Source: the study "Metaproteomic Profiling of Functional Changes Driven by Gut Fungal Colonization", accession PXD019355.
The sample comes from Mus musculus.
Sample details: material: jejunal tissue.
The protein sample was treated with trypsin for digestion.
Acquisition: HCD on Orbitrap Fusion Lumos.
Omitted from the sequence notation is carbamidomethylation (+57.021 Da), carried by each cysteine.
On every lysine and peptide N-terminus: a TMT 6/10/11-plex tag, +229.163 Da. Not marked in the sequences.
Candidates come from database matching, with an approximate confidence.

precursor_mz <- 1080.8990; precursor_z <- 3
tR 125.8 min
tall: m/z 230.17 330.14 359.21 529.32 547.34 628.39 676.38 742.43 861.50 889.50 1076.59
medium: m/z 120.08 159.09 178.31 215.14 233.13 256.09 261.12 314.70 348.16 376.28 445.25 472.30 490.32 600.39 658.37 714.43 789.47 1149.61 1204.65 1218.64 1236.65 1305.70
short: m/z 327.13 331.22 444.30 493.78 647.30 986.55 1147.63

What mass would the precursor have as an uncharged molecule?
Applying (m/z − 1.00728) × 3 yields 3239.675 Da.

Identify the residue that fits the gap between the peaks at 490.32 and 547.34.
The observed gap, 57.02, agrees with the residue mass of glycine (G), 57.02.

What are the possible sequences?
ELGVNFPYSLADGTELTGAWTIEGNK (99%)

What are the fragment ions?
742.43: b5
889.50: b6
230.17: tag ion
547.34: y3
529.32: b3
676.38: y4
628.39: b4
330.14: int(PYS-H2O)
861.50: a6
359.21: b1
1076.59: y7
789.47: y5
376.28: y1
472.30: b2
1149.61: b8
348.16: int(PYS)
233.13: int(PY-CO)
600.39: a4
1236.65: b9
1218.64: b9-H2O
490.32: y2
159.09: immonium W
714.43: a5
1204.65: y9
1305.70: y10
261.12: int(PY)
658.37: y4-H2O
215.14: int(LT)
120.08: immonium F
331.22: a1
986.55: b7
647.30: int(PYSLAD)
1147.63: y8
444.30: a2

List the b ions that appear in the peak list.
b1, b2, b3, b4, b5, b6, b7, b8 and b9.

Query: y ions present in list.
y1, y2, y3, y4, y5, y7, y8, y9 and y10.

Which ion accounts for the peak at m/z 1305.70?
What appears at m/z 1305.70 is y10, namely the last 10 residues (TGAWTIEGNK), charge 1+.